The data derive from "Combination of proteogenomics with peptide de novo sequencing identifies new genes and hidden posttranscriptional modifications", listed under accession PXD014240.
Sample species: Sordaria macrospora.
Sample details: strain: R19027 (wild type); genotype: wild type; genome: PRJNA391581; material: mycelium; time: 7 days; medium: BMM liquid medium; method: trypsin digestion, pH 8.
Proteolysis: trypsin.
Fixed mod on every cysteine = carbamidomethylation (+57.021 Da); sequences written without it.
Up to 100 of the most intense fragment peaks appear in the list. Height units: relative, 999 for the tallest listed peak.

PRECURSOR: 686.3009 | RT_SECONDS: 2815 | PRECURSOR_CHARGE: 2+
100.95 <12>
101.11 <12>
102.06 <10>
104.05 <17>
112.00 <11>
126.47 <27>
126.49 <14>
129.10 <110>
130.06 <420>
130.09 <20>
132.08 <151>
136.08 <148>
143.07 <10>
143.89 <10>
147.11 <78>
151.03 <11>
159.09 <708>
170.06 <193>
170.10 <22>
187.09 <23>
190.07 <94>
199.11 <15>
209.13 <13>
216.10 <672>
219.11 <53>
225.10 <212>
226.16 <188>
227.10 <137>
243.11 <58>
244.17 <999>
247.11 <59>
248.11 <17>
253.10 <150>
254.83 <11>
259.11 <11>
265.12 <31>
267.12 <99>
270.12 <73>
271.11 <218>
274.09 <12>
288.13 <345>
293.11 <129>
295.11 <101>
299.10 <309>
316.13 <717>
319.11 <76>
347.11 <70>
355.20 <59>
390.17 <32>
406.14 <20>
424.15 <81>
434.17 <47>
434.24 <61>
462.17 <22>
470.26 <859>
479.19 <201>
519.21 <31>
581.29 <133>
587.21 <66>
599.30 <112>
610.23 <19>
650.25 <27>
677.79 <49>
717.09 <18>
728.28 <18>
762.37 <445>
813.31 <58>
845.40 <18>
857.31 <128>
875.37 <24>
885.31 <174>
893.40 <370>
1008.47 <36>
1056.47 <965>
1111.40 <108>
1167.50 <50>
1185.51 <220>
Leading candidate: WEYMYEPEPK
Estimated probability: 99%
Mods: none; Chemical formula: C65H86N12O19S; Theoretical neutral mass: 1370.5853 Da; Precursor error: +1.4 ppm; Bond coverage: 8 of 9; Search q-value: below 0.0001
Peak labels:
ion	m/z
y1	147.11
y2	244.17
y4	470.26
y5	599.30
y6	762.37
y7	893.40
y8	1056.47
y9	1185.51
b2	316.13
b3	479.19
b4	610.23
y1-H2O	129.10
y1-NH3	130.09
y2-H2O	226.16
y3-H2O	355.20
y5-H2O	581.29
y9-H2O	1167.50
a2	288.13
precursor-NH3²⁺	677.79
EP-CO internal	199.11
EP internal	227.10
EY-CO internal	265.12
YM-CO internal	267.12
EY internal	293.11
YM internal	295.11
YEP internal	390.17
EYM-H2O internal	406.14
EYM internal	424.15
YEPE internal	519.21
EYMY internal	587.21
imm. K	101.11
imm. E	102.06
imm. M	104.05
imm. Y	136.08
imm. W	159.09